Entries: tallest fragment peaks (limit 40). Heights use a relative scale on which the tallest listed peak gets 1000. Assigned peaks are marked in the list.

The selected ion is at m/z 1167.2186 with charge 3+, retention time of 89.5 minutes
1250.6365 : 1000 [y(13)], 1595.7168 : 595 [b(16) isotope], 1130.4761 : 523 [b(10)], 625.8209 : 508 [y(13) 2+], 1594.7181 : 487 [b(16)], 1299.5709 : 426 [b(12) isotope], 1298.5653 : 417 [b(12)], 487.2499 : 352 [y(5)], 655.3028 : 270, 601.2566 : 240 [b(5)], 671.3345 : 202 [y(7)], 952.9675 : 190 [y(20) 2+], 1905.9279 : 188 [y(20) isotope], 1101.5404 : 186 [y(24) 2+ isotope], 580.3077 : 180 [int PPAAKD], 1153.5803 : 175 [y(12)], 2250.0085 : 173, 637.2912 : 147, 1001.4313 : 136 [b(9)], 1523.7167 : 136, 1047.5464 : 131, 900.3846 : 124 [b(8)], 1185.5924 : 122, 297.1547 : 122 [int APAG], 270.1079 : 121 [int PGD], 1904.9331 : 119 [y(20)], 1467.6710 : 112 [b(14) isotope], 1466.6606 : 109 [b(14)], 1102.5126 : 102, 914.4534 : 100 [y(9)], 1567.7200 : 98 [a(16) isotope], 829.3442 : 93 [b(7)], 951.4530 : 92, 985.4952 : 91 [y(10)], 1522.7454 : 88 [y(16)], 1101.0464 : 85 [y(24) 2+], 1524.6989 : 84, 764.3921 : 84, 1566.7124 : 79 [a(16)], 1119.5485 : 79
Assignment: DRAEEPMATEPAPAGAPGDLGSQPPAAKDPSPSVQG via the M+1 peak
ID confidence: 90%
Could also be: none
From protein: Clustered mitochondria protein homolog (CLUH, O75153)
Residues: 1274-1309
Species: Homo sapiens
Precursor neutral mass: 3498.634 Da (M+1 peak)

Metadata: The study's record names Homo sapiens and Mus musculus. The digest was prepared with trypsin. Note that the instrument was Q Exactive.